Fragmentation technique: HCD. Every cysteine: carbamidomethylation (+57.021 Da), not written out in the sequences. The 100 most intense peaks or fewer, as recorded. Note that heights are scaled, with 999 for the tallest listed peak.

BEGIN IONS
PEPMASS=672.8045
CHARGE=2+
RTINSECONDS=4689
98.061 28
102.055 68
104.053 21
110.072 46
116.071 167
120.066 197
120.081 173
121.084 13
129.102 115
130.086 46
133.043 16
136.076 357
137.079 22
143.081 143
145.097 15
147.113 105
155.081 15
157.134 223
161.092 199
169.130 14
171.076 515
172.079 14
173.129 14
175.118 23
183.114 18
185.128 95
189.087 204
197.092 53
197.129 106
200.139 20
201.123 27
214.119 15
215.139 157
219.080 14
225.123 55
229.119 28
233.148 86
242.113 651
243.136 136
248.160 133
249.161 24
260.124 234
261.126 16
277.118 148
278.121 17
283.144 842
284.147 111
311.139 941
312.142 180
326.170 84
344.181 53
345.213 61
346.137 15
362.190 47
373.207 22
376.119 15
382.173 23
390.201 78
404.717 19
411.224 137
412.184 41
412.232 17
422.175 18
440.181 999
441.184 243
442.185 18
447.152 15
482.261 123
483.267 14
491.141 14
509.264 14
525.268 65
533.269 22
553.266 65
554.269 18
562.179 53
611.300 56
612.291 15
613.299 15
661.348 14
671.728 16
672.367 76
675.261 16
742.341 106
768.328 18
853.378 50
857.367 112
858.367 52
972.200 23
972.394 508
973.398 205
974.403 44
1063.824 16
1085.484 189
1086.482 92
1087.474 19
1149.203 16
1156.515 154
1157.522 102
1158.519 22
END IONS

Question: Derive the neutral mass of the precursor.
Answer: The calculation (m/z − 1.00728) × 2 returns 1343.594 Da.

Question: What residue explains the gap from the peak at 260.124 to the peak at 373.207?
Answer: The separation is 113.083, consistent with leucine or isoleucine (L/I) at residue mass 113.084.

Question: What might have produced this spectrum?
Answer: STAIDDMEAYTK (0.99)

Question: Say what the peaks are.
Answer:
102.055: E immonium
104.053: M immonium
129.102: y_1-H2O
130.086: y_1-NH3
136.076: Y immonium
137.079: Y immonium isotope
147.113: y_1
161.092: a_2
171.076: b_2-H2O
172.079: b_2-H2O isotope
189.087: b_2
242.113: b_3-H2O
248.160: y_2
249.161: y_2 isotope
260.124: b_3
261.126: b_3 isotope
345.213: a_4
373.207: b_4
376.119: internal-DME
411.224: y_3
447.152: internal-DMEA
482.261: y_4
483.267: y_4 isotope
491.141: internal-DDME
611.300: y_5
742.341: y_6
857.367: y_7
858.367: y_7 isotope
972.394: y_8
973.398: y_8 isotope
974.403: y_8 2nd isotope
1085.484: y_9
1086.482: y_9 isotope
1156.515: y_10
1157.522: y_10 isotope
1158.519: y_10 2nd isotope